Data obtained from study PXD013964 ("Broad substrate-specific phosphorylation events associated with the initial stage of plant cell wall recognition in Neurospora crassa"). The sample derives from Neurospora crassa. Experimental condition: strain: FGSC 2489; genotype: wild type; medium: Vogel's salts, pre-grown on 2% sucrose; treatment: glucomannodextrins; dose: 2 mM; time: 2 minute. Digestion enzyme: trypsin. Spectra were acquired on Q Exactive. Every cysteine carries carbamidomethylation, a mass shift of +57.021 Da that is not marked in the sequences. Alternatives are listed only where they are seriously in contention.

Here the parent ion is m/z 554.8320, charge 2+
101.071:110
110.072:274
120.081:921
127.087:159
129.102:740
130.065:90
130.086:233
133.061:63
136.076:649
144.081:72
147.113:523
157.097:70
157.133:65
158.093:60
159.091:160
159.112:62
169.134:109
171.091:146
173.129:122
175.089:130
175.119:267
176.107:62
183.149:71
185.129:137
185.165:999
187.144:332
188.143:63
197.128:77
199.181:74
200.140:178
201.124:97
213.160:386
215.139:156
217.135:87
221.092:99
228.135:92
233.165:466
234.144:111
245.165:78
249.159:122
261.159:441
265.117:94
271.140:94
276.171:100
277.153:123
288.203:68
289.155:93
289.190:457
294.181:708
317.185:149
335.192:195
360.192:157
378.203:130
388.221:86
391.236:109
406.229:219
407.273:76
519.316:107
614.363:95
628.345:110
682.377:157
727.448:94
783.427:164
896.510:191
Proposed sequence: LVLTYIATSK - near certain, 99%
Mods: none | Chemical formula: C52H89N11O15 | Monoisotopic mass: 1107.6540 Da | Matched intensity: 40% | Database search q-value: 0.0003 | Protein match: Homoserine dehydrogenase (NCU03935, Q7RZC2) | Position in protein: 37-46 | Species: Neurospora crassa
Fragment annotation:
m/z 129.102: y1-H2O
m/z 130.086: y1-NH3
m/z 136.076: immonium Y
m/z 147.113: y1
m/z 185.165: a2
m/z 213.160: b2
m/z 234.144: y2
m/z 317.185: y3-H2O
m/z 335.192: y3
m/z 360.192: LTY-H2O internal
m/z 378.203: LTY internal
m/z 388.221: y4-H2O
m/z 406.229: y4
m/z 519.316: y5
m/z 682.377: y6
m/z 783.427: y7
m/z 896.510: y8